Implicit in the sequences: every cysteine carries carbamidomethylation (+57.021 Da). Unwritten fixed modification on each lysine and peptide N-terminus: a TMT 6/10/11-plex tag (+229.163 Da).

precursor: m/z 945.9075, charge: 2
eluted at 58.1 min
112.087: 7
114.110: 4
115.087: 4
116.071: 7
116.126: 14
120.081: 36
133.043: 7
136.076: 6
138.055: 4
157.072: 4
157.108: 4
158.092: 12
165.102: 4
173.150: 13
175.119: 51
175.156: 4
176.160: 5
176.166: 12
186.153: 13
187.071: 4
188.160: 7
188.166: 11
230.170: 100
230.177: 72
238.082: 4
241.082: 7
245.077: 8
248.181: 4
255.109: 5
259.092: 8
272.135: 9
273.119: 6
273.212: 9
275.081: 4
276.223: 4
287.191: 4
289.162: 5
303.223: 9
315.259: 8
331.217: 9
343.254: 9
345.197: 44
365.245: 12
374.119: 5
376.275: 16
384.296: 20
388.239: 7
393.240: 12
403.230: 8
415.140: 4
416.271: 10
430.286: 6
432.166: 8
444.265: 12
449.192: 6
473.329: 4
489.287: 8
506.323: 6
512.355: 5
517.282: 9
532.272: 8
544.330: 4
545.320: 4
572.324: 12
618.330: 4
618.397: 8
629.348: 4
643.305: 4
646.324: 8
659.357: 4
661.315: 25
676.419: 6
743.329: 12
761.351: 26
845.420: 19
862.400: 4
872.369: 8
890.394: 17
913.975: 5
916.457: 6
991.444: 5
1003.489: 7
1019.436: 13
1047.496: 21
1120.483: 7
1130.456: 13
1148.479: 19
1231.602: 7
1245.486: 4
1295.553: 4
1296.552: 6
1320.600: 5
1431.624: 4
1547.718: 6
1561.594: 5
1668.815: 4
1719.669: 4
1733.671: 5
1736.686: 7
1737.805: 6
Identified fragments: cleaved tag 230.17 | y(1) 175.12 | F immonium 120.08 | b(5) 761.35 | b(8) 1148.48 | b(6) 890.39 | y(8) 1130.46 | b(7) 1019.44 | y(5) 743.33 | y(1)-NH3 158.09 | b(3) 517.28 | y(2)-NH3 272.14 | a(1) 303.22 | b(1) 331.22 | y(6) 872.37 | b(4) 646.32 | y(3)-NH3 432.17 | a(3) 489.29 | C(cam) immonium 133.04 | a(8) 1120.48 | R-NH3 immonium 112.09 | b(2) 388.24 | b(9) isotope 1296.55 | y(3) 449.19 | y(2) 289.16 | internal EED 374.12 | a(7) 991.44 | b(9) 1295.55 | a(4) 618.33 | a(6) 862.40 | y(1)-H2O 157.11 | y(9) 1245.49
Top hit: TGEEDEEEFFCNR (prob. 99%)
Elemental formula: C76[13C]4H116N19[15N]O31S
Calculated monoisotopic mass: 1889.7941 Da
Order not fixed by the main ion series: none

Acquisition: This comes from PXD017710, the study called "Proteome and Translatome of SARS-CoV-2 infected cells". The sample was sourced from Homo sapiens. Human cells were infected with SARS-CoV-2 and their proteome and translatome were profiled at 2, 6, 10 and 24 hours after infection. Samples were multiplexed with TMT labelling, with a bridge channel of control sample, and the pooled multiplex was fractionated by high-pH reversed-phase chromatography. Methanol/chloroform precipitation, urea lysis, LysC/trypsin digestion, C18 SepPak desalting, TMT labelling, pooling, high-pH reversed-phase fractionation (8 fractions); Q Exactive HF. The sample: run type: fraction series; material: cells; fraction: 1. Proteolysis was carried out with trypsin. Fragmentation was carried out by HCD, with Q Exactive HF as the instrument.